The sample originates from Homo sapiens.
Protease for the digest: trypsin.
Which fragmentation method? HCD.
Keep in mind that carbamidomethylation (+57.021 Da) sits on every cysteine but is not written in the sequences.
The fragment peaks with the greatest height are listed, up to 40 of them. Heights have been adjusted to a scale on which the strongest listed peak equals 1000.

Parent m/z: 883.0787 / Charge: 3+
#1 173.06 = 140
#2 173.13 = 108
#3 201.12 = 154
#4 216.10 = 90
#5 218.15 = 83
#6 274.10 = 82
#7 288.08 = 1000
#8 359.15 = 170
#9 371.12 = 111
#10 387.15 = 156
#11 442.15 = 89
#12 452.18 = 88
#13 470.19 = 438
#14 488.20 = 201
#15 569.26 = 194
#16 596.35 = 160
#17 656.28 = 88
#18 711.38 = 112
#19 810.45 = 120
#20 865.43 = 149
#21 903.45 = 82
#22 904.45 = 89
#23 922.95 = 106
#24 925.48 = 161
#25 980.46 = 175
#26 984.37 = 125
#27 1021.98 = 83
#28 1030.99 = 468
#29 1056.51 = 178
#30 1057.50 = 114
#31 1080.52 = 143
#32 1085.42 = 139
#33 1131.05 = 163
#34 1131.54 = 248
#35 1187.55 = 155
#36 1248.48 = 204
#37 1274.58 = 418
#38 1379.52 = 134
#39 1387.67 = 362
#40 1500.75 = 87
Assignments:
* 218.15 = y2 +AK
* 596.35 = y5 +HQI
* 711.38 = y6 +D
* 810.45 = y7 +V
* 925.48 = y8 +D
* 1056.51 = y9 +M
* 1187.55 = y10 +M
* 1274.58 = y11 +S
* 1387.67 = y12 +L
* 1500.75 = y13 +I
* 865.43 = y16^2+ +GAT
* 922.95 = y17^2+ +D
* 980.46 = y18^2+ +N(deam)
* 1030.99 = y19^2+ +T
* 1080.52 = y20^2+ +V
* 1131.05 = y21^2+ +T
* 173.06 = b2 +DG
* 288.08 = b3 +D
* 387.15 = b4 +V
* 488.20 = b5 +T
* 201.12 = y2-NH3
* 1021.98 = y19-H2O^2+
* 470.19 = b5-H2O
* 569.26 = b6-H2O
* 359.15 = a4
* 1131.54 = y21^2+ 13C
Match: DGDVTVTN(deam)DGATILSMMDVDHQIAK 0.99
Modified residues: deamidation on N8
Elemental formula: C109H179N29O43S2
Source protein: T-complex protein 1 subunit epsilon (CCT5, P48643)
Protein positions: 65-89
Protein's organism: Homo sapiens
Precursor neutral mass: 2646.214 Da